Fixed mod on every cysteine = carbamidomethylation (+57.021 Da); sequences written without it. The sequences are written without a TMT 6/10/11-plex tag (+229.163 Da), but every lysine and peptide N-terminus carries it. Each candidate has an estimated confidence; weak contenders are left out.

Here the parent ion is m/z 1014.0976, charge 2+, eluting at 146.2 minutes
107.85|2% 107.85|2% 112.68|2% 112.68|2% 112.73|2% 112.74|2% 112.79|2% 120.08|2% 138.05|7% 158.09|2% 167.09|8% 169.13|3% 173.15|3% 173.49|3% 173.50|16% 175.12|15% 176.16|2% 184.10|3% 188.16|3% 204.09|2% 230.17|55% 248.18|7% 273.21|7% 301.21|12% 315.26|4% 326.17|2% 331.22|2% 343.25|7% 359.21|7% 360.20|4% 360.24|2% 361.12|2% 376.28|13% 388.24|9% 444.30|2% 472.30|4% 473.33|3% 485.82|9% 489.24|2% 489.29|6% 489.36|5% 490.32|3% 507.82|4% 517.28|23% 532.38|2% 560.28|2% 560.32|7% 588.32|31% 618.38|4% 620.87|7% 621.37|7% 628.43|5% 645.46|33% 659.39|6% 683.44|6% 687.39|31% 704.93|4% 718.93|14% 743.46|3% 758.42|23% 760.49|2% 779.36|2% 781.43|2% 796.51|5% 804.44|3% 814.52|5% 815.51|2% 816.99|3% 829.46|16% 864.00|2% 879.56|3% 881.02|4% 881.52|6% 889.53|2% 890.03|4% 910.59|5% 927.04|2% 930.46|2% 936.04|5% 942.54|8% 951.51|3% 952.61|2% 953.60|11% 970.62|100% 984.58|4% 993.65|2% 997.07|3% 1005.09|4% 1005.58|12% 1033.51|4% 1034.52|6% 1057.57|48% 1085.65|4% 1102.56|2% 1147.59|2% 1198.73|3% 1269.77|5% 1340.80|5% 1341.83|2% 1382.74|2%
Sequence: ASEAVAALDPLDLKR (confidence 99%)
Mods: only the fixed ones
Formula: C84[13C]8H157N21[15N]2O27
Bonds covered: 13 of 14
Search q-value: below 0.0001
Measured neutral mass: 2026.181 Da
Order taken from the database: P10-L11
Ion assignments: 175.12 y1 +R | 532.38 y2 +K | 645.46 y3 +L | 760.49 y4 +D | 970.62 y6 +PL | 1085.65 y7 +D | 1198.73 y8 +L | 1269.77 y9 +A | 1340.80 y10 +A | 864.00 y14++ | 301.21 b1 +A | 388.24 b2 +S | 517.28 b3 +E | 588.32 b4 +A | 687.39 b5 +V | 758.42 b6 +A | 829.46 b7 +A | 942.54 b8 +L | 1057.57 b9 +D | 1382.74 b12 +PLD | 927.04 b14++ +LK | 158.09 y1-NH3 | 628.43 y3-NH3 | 743.46 y4-NH3 | 952.61 y6-H2O | 953.60 y6-NH3 | 273.21 a1 | 360.24 a2 | 489.29 a3 | 560.32 a4 | 659.39 a5 | 1005.09 precursor-H2O++ | 1005.58 precursor-NH3++ | 326.17 int(LDP) | 796.51 int(PLDLK) | 230.17 cleaved tag

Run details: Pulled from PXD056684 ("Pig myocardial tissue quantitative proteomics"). The sample was prepared from Sus scrofa domesticus. The sample: strain: Large White; material: myocardial tissue. Proteolysis: trypsin. Mass spectrometer Orbitrap Fusion, fragmentation HCD.